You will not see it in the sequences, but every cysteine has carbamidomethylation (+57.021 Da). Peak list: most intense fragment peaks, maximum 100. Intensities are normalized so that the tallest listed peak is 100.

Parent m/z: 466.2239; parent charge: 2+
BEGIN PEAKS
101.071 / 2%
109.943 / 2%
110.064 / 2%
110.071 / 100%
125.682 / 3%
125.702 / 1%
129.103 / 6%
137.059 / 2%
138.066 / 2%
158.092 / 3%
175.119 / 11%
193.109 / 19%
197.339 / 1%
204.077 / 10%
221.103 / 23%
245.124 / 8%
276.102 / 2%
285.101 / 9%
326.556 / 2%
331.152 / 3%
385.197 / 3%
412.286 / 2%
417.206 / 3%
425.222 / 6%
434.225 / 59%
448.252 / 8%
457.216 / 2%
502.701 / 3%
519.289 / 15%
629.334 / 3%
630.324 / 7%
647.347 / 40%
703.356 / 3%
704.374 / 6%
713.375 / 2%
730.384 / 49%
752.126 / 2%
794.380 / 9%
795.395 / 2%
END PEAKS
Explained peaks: 101.071 is Q immonium | 110.071 is H immonium | 158.092 is y1-NH3 | 175.119 is y1 | 221.103 is b2-CH4SO | 245.124 is y2-NH3 | 276.102 is int(M[+15.9949]Q) | 285.101 is b2 | 434.225 is p-CH4SO^2+ | 448.252 is y4 | 457.216 is p-H2O^2+ | 519.289 is y5 | 629.334 is y6-H2O | 630.324 is y6-NH3 | 647.347 is y6 | 730.384 is y7-CH4SO | 794.380 is y7
Candidate: HM[+15.9949]QASVSR - confident, 99%
Modified residues: oxidation on M2 | Formula: C36H62N14O13S | Calculated monoisotopic mass: 930.4341 Da | Explained intensity: 81% | From protein: Scavenger receptor cysteine-rich domain-containing protein DMBT1 (DMBT1, Q9UGM3) | Residues: 2131-2138 | Species: Homo sapiens

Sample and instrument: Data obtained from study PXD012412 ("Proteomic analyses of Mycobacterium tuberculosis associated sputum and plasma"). The study covers Mycobacterium tuberculosis and Homo sapiens. Cleaved with trypsin. MS2 spectra: HCD, acquired on Q Exactive.